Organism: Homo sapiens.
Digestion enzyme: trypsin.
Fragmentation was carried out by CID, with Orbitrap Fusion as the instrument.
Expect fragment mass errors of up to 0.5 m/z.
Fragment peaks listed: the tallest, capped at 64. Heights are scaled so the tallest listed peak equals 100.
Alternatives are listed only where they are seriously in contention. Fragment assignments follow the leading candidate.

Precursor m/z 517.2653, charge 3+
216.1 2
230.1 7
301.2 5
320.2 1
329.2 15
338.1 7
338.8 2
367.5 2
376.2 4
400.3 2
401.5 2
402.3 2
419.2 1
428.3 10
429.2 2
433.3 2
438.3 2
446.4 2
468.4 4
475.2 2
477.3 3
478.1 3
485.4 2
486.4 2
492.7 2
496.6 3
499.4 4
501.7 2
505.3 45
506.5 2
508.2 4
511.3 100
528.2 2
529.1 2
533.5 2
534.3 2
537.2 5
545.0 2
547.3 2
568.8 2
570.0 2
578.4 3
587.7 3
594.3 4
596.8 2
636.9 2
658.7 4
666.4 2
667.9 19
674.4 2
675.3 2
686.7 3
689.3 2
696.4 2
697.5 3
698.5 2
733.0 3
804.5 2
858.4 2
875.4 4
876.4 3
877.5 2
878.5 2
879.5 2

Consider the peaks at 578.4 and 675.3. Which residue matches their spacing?
Observed difference: 96.9. Matching residue: proline (P). Residue mass: 97.1.

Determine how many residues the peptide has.
Residues: 11.

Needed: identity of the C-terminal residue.
K = lysine.

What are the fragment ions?
216.1 b2, 329.2 y4-18(2+), 338.1 y4(2+), 376.2 y1, 468.4 y6(2+), 477.3 y2, 511.3 prec-18(3+), 578.4 y3, 587.7 b10(2+), 594.3 y8(2+), 667.9 y9(2+), 675.3 y4, 875.4 b7, 876.4 b7 isotope

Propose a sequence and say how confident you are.
  NTFDHPYPTTK[+229.1629] (confidence 0.99)